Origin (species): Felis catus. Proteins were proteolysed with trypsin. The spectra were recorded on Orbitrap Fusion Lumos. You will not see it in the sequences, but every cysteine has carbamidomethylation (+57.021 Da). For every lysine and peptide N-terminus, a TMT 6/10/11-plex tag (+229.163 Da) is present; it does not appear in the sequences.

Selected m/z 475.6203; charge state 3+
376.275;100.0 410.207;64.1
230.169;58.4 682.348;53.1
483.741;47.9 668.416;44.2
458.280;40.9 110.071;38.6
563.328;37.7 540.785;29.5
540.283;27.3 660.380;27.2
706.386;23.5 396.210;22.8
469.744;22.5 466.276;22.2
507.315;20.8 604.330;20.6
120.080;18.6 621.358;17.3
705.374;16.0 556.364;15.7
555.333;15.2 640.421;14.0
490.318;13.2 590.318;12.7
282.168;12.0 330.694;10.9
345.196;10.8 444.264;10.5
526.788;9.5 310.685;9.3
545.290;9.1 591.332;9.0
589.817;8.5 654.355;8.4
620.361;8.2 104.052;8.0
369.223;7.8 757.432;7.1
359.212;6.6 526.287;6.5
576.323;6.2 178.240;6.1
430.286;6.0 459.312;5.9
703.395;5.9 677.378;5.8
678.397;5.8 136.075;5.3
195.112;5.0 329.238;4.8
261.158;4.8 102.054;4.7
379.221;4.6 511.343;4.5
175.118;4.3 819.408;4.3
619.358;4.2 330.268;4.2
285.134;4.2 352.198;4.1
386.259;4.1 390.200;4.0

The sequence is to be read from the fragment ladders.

Precursor m/z = 475.6203, charge = 3+, neutral mass = 1423.839 Da.

y series, C-terminal residue first, counted from water plus a proton (19.018):
y1 175.118: +156.100 = R
y3 369.223: +194.105 = possibly P + P
y4 466.276: +97.053 = P
y5 563.328: +97.052 = P
y6 660.380: +97.052 = P
y7 757.432: +97.052 = P
Going from the last y ion to the whole peptide (MH+): 667.41 = a gap of unknown composition

In the b series, reading runs from the N-terminus and begins at a proton (1.007):
b1 345.196: +344.189 = possibly D, after taking off the terminal +229.16
b2 458.280: +113.084 = L/I
b3 555.333: +97.053 = P
b4 668.416: +113.083 = L/I

That gives [344.189 Da]LPLPPPP[194.105 Da]R; these steps do not settle the rest. L is written for L/I.

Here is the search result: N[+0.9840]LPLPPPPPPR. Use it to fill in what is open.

344.189 Da is [+229.1629]-N[+0.9840], whose residues add up to 344.190.
194.105 Da is PP, whose residues add up to 194.106.
The whole peptide comes to 1423.839 Da, against 1423.839 measured.

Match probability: 0.99
Ion assignments: whole tag (230.169), b4 (668.416), b2 (458.280), y5 (563.328), y6 (660.380), y4 (466.276), b3 (555.333), a4 (640.421), y5^2 (282.168), y6^2 (330.694), b1 (345.196), y3 (369.223), y7 (757.432), a2 (430.286), y7^2 (379.221), y1 (175.118), y3-17 (352.198)